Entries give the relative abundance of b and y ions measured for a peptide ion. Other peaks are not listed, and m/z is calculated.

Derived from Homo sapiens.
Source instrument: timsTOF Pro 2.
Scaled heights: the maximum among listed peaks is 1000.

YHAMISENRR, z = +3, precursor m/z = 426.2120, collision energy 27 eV
223.135;685 [y3²⁺]
301.130;543 [b2]
331.172;624 [y5²⁺]
331.220;451 [y2]
372.167;629 [b3]
387.714;457 [y6²⁺]
445.263;333 [y3]
453.235;685 [y7²⁺]
488.753;766 [y8²⁺]
503.207;235 [b4]
557.283;1000 [y9²⁺]
661.338;346 [y5]
774.422;191 [y6]

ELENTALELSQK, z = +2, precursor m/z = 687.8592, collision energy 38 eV
362.203;1000 [y3]
587.267;852 [b5]
717.414;370 [y6]
788.451;481 [y7]
889.499;778 [y8]
1003.542;543 [y9]
1132.584;889 [y10]

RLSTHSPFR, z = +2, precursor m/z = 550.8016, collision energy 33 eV
419.240;1000 [y3]
506.272;536 [y4]
595.331;726 [b5]
682.363;940 [b6]
831.411;798 [y7]
926.484;464 [b8]
944.495;845 [y8]

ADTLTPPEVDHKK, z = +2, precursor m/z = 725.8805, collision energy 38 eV
288.119;279 [b3]
401.203;215 [b4]
412.267;450 [y3]
502.251;530 [b5]
599.304;262 [b6]
626.362;315 [y5]
696.356;319 [b7]
755.405;161 [y6]
852.457;151 [y7]
949.510;1000 [y8]
1050.558;198 [y9]
1163.642;185 [y10]
1304.648;195 [b12]

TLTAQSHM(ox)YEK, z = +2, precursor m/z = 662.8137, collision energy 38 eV
316.187;1000 [b3]
439.219;565 [y3]
515.282;879 [b5]
586.254;818 [y4]
602.314;576 [b6]
723.313;596 [y5]
739.373;768 [b7]
810.345;778 [y6]
938.404;586 [y7]
1009.441;657 [y8]
1049.472;303 [b9]
1110.488;899 [y9]

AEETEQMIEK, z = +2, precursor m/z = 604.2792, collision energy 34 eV
330.130;867 [b3]
389.239;1000 [y3]
431.177;725 [b4]
520.280;663 [y4]
648.339;684 [y5]
777.381;531 [y6]
819.319;592 [b7]
878.429;449 [y7]
1007.471;602 [y8]

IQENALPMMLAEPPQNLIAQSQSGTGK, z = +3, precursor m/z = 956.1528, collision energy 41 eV
371.193;504 [b3]
556.273;106 [b5]
669.357;531 [b6]
763.402;1000 [y15²⁺]
766.409;195 [b7]
792.385;261 [y8]
827.923;327 [y16²⁺]
863.422;261 [y9]
863.442;345 [y17²⁺]
976.506;230 [y10]
1028.490;442 [b9]
1099.551;305 [y21²⁺]
1141.574;106 [b10]
1203.633;168 [y12]
1341.654;203 [b12]
1525.797;80 [y15]

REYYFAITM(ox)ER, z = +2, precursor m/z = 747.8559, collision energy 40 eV
286.151;729 [b2]
612.278;682 [b4]
759.346;612 [b5]
830.383;729 [b6]
943.467;776 [b7]
1044.515;400 [b8]
1191.550;494 [b9]
1320.593;600 [b10]
1338.604;1000 [y10]